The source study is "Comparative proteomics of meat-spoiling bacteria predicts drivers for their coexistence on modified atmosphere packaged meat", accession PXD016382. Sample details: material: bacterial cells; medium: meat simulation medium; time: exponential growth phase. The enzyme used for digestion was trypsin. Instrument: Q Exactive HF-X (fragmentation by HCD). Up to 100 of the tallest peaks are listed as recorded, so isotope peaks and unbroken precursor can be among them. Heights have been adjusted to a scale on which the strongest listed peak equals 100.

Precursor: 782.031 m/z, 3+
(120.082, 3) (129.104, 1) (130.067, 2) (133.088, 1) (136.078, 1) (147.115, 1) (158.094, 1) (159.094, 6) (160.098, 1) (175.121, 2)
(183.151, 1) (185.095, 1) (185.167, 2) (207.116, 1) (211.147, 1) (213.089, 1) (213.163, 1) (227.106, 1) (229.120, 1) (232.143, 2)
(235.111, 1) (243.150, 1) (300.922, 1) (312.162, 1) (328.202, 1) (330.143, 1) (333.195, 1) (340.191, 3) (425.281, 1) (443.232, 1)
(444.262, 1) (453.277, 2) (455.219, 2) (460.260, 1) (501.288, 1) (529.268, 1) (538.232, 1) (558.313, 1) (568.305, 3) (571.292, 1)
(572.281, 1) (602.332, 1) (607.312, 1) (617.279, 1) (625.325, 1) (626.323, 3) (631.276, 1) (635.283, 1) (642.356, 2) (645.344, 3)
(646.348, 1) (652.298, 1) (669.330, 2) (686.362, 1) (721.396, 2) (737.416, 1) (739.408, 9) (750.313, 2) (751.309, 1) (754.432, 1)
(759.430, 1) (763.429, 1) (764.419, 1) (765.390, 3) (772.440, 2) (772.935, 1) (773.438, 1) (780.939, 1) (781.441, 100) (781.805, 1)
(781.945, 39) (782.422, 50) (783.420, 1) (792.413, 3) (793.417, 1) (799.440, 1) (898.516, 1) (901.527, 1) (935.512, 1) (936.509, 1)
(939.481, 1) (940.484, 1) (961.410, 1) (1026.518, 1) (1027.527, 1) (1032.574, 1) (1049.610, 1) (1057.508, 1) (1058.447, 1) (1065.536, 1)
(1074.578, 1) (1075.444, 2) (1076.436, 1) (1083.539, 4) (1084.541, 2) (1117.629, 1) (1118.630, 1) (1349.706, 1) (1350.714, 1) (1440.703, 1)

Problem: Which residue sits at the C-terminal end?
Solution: Lysine, K.

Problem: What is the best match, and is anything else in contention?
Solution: DPVDGHEPNNWGSFFSGPAWK
Reliability: 99%

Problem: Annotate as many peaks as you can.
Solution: 159.094 [imm(W)], 1083.539 [y(10)], 645.344 [y(6)], 792.413 [y(7)], 120.082 [imm(F)], 1084.541 [y(10) 13C], 1075.444 [b(10)], 750.313 [b(7)], 1026.518 [y(9)], 939.481 [y(8)], 558.313 [y(5)], 538.232 [b(10)^2+], 501.288 [y(4)], 147.115 [y(1)], 213.089 [b(2)], 185.095 [a(2)], 793.417 [y(7) 13C], 333.195 [y(2)], 646.348 [y(6) 13C], 312.162 [b(3)], 635.283 [internal PVDGHE], 1027.527 [y(9) 13C], 129.104 [y(1)-18], 961.410 [b(9)], 160.098 [imm(W) 13C], 940.484 [y(8) 13C], 631.276 [b(11)^2+], 1065.536 [y(10)-18]

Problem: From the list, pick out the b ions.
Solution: b2, b3, b7, b9, b10 and b11.

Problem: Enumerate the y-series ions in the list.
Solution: y1, y2, y4, y5, y6, y7, y8, y9 and y10.

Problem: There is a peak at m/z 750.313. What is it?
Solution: The peak at m/z 750.313 belongs to b(7), i.e. the first 7 residues (DPVDGHE), charge 1+.